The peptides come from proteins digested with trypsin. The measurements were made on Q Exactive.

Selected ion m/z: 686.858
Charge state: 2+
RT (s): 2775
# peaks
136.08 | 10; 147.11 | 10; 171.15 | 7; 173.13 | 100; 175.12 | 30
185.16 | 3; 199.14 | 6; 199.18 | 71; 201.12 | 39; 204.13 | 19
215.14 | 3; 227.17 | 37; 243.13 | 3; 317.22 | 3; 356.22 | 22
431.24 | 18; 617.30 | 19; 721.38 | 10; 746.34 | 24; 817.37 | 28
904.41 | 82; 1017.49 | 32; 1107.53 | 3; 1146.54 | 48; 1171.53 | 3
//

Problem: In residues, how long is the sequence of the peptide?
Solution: Peptide length = 12 residues.

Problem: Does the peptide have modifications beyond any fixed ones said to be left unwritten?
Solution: None to report.

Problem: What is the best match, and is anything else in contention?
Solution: LIELSAEADQQR
How sure: 99%

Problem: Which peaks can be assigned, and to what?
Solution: [(175.12, "y1 +R"), (431.24, "y3 +QQ"), (617.30, "y5 +AD"), (746.34, "y6 +E"), (817.37, "y7 +A"), (904.41, "y8 +S"), (1017.49, "y9 +L"), (1146.54, "y10 +E"), (227.17, "b2 +LI"), (356.22, "b3 +E"), (199.18, "a2"), (173.13, "internal-LS-CO"), (201.12, "internal-LS"), (215.14, "internal-IE-CO"), (243.13, "internal-IE")]

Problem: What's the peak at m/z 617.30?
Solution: m/z 617.30 corresponds to y5, i.e. the last 5 residues (ADQQR), charge 1+.